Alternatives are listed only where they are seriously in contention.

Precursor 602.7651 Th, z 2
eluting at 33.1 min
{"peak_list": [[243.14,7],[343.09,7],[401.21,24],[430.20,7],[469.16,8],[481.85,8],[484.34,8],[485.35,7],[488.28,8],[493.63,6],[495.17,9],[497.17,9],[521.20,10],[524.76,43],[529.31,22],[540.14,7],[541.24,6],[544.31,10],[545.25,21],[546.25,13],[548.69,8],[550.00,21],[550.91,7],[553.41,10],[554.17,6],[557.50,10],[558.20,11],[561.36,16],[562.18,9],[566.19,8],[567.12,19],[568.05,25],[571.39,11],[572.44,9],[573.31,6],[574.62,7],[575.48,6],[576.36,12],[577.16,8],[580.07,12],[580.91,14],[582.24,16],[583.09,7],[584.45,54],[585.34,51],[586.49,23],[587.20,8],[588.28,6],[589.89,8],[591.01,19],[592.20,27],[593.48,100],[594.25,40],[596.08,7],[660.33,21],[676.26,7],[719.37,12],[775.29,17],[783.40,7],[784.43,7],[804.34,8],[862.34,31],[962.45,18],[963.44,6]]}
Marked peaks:
401.21 y3
488.28 y4
660.33 y6
775.29 y7
862.34 y8
524.76 y9(2+)
553.41 y10(2+)
343.09 b3
430.20 b4
804.34 b8
545.25 y5 or b5
593.48 parent-18(2+)
Best match: VGWSDDGSPER
Match confidence: confident
Other candidates: -
Elemental formula: C50H73N15O20 | Calculated monoisotopic mass: 1203.5156 Da | Precursor mass error: +0.0 ppm | Bonds covered: 7 of 10

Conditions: The protein sample was treated with trypsin for digestion. Peptides were fragmented with CID. The fragment scans are low resolution (about ±0.5 m/z).